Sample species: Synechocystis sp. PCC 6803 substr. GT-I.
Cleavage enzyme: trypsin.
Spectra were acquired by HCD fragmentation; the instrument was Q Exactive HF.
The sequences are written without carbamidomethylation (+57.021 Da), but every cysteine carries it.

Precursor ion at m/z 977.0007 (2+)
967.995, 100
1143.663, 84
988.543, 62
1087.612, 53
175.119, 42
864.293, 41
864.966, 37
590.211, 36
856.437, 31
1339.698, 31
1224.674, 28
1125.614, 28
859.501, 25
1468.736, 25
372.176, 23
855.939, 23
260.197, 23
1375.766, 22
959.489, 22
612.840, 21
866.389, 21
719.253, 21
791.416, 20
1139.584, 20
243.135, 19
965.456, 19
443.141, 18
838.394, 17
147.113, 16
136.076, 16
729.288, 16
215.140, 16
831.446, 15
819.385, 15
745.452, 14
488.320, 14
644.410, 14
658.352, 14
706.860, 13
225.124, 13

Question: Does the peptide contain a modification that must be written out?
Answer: The answer is no.

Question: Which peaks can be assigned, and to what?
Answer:
ion	m/z
y1	175.12
y4	488.32
y6	644.41
y7	745.45
y8	859.50
y9	988.54
y10	1087.61
y11	1224.67
y11++	612.84
y12	1339.70
y13	1468.74
y14++	791.42
y15++	855.94
b2	243.14
b3	372.18
b7	866.39
b8	965.46
b2-H2O	225.12
a2	215.14
a7	838.39
prec-H2O++	968.00
y15++ M+1	856.44

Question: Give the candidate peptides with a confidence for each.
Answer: EIELEDHVENTGVSLIR (confidence 0.99)

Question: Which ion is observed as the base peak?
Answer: The ion observed at m/z 967.995 is prec-H2O++. It represents the whole peptide after loss of water.

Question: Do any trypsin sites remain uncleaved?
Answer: Count: 0.